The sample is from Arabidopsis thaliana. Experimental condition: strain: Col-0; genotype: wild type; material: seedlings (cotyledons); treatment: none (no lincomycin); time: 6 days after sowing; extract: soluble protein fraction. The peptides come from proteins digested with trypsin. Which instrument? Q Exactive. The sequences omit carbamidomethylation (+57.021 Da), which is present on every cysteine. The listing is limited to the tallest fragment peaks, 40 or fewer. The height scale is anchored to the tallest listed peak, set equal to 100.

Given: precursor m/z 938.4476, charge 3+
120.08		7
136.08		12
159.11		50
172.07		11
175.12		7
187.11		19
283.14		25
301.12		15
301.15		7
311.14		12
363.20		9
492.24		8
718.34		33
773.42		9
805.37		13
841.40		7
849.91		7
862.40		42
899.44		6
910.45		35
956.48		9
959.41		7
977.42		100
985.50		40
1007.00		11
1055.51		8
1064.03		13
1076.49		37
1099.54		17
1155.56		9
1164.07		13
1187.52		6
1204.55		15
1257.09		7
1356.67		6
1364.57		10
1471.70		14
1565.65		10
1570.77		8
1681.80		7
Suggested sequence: SVNGEEANTNVQVDENKPDQEQQLK
Est. probability: 0.99
Modified residues: none | Molecular formula: C114H185N35O48 | Error: +3.5 ppm | Explained intensity: 54% | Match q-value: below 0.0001 | Residues the ladder does not order: S1-V2, G4-E5, E15-K17, P18-D19, Q20-K25
Ion assignments: y(6)+ 773.42, y(8)+ 985.50, y(11)+ 1356.67, y(12)+ 1471.70, y(13)+ 1570.77, y(14)++ 849.91, y(15)++ 899.44, y(16)++ 956.48, y(17)++ 1007.00, y(18)++ 1064.03, y(19)++ 1099.54, y(20)++ 1164.07, y(22)++ 1257.09, b(2)+ 187.11, b(3)+ 301.15, y(14)-NH3+ 1681.80, y(14)-NH3++ 841.40, y(18)-NH3++ 1055.51, y(20)-NH3++ 1155.56, b(3)-H2O+ 283.14, b(20)-NH3++ 1076.49, b(22)-H2O++ 1204.55, a(2)+ 159.11, int(NG) 172.07, int(NGE) 301.12